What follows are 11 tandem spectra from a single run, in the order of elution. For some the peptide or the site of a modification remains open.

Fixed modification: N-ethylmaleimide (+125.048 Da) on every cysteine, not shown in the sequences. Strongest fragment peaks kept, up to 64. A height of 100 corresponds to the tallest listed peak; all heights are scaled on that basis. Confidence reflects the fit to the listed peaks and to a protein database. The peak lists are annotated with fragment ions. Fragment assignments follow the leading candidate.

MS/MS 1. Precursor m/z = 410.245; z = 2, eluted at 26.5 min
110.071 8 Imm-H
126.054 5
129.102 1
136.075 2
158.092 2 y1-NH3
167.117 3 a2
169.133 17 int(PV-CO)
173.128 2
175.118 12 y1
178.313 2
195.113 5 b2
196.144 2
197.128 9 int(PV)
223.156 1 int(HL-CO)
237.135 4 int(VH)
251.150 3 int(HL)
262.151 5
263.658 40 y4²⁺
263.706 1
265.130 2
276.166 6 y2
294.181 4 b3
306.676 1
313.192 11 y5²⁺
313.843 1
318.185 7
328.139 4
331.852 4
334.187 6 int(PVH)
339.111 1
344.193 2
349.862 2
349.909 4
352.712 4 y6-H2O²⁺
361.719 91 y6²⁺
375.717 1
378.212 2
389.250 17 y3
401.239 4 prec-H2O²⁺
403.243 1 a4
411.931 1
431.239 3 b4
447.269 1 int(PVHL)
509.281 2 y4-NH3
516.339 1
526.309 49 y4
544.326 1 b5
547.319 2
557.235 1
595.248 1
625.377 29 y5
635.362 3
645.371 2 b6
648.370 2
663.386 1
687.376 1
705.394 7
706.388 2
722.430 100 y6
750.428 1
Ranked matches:
- PPVHLTR | near certain, 99%

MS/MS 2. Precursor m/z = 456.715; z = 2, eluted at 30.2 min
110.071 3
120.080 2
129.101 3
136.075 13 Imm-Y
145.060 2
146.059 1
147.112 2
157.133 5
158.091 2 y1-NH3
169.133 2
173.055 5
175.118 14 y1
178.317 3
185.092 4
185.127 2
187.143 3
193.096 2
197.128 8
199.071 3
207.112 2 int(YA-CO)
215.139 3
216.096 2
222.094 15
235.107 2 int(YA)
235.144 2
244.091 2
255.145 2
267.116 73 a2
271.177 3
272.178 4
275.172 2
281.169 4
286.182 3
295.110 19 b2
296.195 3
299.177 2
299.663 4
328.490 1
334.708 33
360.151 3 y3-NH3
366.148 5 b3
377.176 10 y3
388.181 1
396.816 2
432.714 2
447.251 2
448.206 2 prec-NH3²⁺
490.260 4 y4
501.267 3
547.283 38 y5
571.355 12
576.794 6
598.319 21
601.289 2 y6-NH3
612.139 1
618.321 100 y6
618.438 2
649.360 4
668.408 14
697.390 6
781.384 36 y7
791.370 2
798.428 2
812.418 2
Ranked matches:
- MYAGISDR | near certain, 99%

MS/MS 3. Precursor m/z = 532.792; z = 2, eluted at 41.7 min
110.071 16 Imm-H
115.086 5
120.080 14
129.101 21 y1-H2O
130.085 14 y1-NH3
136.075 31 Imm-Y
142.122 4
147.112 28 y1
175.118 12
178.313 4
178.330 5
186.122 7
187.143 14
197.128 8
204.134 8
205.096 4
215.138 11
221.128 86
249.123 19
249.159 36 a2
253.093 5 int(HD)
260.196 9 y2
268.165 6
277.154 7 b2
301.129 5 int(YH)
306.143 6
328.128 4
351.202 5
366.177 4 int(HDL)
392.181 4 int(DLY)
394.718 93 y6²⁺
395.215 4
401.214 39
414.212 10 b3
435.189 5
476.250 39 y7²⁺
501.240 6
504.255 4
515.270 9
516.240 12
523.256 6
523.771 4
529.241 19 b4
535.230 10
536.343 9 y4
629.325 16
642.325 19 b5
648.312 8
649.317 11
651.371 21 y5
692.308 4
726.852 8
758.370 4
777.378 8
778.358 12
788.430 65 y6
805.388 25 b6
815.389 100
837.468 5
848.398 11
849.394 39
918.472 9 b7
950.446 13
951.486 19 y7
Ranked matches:
- LYHDLYLK | near certain, 99%

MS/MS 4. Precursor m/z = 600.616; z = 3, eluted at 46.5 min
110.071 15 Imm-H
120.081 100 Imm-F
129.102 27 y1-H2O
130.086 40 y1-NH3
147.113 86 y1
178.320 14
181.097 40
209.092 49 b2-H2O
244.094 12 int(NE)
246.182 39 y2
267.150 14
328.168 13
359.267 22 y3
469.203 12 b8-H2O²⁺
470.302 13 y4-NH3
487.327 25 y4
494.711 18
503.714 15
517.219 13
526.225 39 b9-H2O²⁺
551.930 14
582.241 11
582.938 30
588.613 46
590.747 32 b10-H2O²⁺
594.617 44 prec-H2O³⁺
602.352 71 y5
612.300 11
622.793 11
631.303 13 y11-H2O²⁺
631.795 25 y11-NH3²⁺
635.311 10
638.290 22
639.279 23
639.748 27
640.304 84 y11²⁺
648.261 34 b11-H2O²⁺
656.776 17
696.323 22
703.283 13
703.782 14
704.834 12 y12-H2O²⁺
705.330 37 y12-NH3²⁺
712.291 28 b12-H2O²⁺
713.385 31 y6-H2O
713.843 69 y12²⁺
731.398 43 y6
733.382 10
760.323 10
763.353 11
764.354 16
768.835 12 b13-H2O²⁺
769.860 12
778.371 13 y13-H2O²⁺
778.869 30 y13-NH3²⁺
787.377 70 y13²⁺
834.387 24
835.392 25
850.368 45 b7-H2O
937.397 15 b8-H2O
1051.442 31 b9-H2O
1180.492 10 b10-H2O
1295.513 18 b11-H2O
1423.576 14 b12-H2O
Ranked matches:
- EPFFHGH(ox)SNEDQLVK | long shot, 35%
- EPFFH(ox)GHSNEDQLVK | long shot, 35%
- another sequence or form | long shot, 30%

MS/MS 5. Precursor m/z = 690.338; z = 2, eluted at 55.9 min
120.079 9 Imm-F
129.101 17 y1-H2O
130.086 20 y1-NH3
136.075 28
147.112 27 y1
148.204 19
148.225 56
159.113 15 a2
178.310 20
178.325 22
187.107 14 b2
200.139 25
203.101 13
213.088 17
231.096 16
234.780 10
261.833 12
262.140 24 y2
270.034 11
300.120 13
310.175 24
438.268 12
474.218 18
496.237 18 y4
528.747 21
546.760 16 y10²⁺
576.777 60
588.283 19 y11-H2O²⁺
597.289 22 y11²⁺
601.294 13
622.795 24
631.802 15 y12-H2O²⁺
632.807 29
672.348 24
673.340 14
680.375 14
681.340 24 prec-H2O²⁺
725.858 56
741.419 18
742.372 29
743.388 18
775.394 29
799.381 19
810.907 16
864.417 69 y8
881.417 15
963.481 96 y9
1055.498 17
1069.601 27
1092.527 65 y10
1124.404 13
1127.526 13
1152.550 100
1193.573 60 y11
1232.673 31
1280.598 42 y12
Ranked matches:
- VSTEVD(-h2o)ASLSFDK | toss-up, 50%
- VSTEVDAS(-h2o)LSFDK | long shot, 35%
- another sequence or form | long shot, 15%

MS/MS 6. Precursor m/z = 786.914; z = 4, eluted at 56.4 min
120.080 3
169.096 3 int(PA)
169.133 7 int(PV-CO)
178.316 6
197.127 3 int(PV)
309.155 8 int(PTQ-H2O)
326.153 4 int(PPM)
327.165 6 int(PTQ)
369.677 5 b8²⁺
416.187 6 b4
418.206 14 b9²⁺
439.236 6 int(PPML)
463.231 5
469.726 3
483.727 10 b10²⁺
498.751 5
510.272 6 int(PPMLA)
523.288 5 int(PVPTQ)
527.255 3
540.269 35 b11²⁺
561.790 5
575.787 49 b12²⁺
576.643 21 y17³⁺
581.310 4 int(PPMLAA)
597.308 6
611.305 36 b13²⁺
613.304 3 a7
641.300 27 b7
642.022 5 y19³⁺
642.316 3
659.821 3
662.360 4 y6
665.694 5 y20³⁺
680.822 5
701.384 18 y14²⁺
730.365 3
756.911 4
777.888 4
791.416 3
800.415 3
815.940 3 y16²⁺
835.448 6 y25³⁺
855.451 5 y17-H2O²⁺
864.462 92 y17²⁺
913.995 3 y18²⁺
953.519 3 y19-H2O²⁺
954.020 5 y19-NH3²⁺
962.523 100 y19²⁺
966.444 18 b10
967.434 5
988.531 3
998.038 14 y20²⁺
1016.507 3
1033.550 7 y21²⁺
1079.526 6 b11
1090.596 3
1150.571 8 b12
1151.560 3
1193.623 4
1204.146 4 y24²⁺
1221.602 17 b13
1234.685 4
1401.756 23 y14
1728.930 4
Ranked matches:
- SRGN(deam)GPAPPMLAAPVPTQPATSGGLRPPSPHK | very likely, 85%
- another sequence or form | long shot, 15%

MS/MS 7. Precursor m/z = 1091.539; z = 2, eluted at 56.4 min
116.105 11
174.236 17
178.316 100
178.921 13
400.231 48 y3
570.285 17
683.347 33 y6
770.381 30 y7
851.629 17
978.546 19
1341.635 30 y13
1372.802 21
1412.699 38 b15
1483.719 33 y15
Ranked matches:
- SLADQALAAQTAAEASPADPQR | toss-up, 60%
- another sequence or form | toss-up, 40%

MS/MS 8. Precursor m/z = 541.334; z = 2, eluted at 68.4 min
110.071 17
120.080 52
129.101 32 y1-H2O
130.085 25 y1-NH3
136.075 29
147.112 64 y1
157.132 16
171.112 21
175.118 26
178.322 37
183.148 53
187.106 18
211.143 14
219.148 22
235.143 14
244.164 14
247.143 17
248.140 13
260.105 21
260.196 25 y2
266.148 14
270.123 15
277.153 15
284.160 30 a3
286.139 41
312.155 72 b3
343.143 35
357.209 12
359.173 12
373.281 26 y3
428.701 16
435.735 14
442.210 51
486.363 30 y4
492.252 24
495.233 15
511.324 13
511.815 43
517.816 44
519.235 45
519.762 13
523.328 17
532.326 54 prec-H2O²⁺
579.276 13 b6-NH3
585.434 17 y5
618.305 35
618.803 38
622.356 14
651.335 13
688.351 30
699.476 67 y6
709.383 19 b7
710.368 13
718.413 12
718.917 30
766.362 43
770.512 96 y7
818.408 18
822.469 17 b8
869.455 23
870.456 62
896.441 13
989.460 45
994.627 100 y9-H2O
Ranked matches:
- S(-h2o)ELANVILIK | toss-up, 55%
- SE(-h2o)LANVILIK | long shot, 35%

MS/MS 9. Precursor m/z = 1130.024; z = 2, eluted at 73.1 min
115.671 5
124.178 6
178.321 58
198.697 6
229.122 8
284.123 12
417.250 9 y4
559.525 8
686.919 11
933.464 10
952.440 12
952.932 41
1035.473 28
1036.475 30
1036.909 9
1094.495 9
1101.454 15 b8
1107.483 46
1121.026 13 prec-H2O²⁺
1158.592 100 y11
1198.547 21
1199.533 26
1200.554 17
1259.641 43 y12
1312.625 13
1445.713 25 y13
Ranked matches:
- VLCDEEWTPQNGMLTAAQK | very likely, 90%

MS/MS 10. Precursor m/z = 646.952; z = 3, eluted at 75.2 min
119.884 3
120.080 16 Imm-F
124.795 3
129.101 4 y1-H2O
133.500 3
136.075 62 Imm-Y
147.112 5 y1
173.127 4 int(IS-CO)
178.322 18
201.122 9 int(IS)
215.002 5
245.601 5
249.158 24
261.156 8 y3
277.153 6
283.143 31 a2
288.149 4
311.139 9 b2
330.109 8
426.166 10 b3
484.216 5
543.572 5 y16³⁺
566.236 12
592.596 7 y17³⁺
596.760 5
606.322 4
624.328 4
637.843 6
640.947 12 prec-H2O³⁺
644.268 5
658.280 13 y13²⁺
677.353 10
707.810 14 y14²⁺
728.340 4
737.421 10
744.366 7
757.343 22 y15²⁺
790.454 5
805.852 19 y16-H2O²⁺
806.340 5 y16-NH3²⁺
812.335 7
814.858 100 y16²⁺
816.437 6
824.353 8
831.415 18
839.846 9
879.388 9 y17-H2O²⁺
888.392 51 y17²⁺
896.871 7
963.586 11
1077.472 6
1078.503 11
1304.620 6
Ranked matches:
- YFDVVISGPDSSPFEGGK plus a calcium ion in place of two protons (+37.947 Da), site not determined | toss-up, 40%
- another sequence or form | toss-up, 60%

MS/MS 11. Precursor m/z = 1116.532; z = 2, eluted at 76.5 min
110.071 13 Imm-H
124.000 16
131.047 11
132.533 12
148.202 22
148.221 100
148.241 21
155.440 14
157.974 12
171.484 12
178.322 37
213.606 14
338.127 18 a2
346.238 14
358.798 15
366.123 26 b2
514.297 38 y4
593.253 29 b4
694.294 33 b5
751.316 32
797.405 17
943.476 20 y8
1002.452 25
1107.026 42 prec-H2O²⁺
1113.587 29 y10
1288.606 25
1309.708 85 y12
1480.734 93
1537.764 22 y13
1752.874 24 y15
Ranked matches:
- CHLNTCPVGIATQEPELR with an M+1 precursor | very likely, 90%

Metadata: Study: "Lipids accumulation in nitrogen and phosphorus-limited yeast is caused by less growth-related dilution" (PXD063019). Species in the dataset: Yarrowia lipolytica and Rhodotorula toruloides. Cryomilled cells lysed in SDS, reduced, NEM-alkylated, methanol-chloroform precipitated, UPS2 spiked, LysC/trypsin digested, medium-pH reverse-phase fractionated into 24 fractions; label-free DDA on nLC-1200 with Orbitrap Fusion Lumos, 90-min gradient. Sample details: strain: IFO0880; material: cells; method: label-free data-dependent acquisition, Orbitrap Fusion Lumos. Digestion protease: trypsin. Fragmentation | HCD.